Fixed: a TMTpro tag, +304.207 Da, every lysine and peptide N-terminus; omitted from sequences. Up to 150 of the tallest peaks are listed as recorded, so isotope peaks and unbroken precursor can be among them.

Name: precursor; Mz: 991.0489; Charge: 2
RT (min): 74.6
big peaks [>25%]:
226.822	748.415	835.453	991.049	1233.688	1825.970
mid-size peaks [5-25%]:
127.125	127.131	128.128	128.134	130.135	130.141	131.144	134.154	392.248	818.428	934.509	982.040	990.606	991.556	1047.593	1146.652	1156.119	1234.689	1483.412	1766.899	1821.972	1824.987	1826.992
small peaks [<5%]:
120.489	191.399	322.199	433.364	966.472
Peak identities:
835.453 y(7)
1233.688 y(10)
392.248 b(1)
748.415 b(4)
934.509 b(5)
1047.593 b(6)
1146.652 b(7)
818.428 y(7)-NH3
982.040 p-H2O^2
991.049 p^2
127.125 tag reporter
127.131 tag reporter
128.128 tag reporter
128.134 tag reporter
130.135 tag reporter
130.141 tag reporter
131.144 tag reporter
134.154 tag reporter
991.556 p^2 M+1
1234.689 y(10) M+1
Rank 1: SQLDWLVPHQANLR
Posterior probability: 0.90
Formula: C83[13C]7H142N24[15N]2O24
Monoisotopic mass: 1980.0866 Da
Intensity explained: 64%
Cleavages seen: 5 of 13
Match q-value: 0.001
Precursor neutral mass: 1980.083 Da
Order not shown by the fragments: Q2-D4, P8-R14

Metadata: The sample was digested using trypsin. Instrument used: Orbitrap Fusion Lumos.